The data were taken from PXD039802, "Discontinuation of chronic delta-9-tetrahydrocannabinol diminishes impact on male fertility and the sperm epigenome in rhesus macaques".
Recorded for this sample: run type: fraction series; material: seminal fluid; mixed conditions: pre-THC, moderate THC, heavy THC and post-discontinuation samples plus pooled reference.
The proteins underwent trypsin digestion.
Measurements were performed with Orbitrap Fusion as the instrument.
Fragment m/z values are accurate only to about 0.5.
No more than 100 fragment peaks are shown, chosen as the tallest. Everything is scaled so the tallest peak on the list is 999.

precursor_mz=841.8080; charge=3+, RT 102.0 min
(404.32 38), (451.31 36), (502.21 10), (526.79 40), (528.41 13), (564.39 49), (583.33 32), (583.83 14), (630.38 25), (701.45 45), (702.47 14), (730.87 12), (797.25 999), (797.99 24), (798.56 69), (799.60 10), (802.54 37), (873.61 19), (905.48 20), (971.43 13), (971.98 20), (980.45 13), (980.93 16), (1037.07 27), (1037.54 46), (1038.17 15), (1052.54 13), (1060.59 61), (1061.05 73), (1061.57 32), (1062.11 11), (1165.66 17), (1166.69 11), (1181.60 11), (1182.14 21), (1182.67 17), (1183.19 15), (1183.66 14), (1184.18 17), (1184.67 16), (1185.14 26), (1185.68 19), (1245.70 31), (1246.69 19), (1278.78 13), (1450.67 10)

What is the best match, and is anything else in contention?
(tmtpro)-VPEFQFLIGDEAATHLK(tmtpro), 0.99

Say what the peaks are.
404.32 = b1+ | 451.31 = y1+ | 526.79 = b6++ | 564.39 = y2+ | 630.38 = b3+ | 701.45 = y3+ | 702.47 = y3+ 13C | 802.54 = y4+ | 905.48 = b5+ | 1037.54 = b16++ | 1061.05 = y16++ | 1165.66 = b7+ | 1166.69 = b7+ 13C | 1245.70 = y9+ | 1246.69 = y9+ 13C | 1278.78 = b8+

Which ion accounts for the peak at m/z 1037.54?
The signal at m/z 1037.54 is annotated b16++: the first 16 residues (VPEFQFLIGDEAATHL), charge 2+.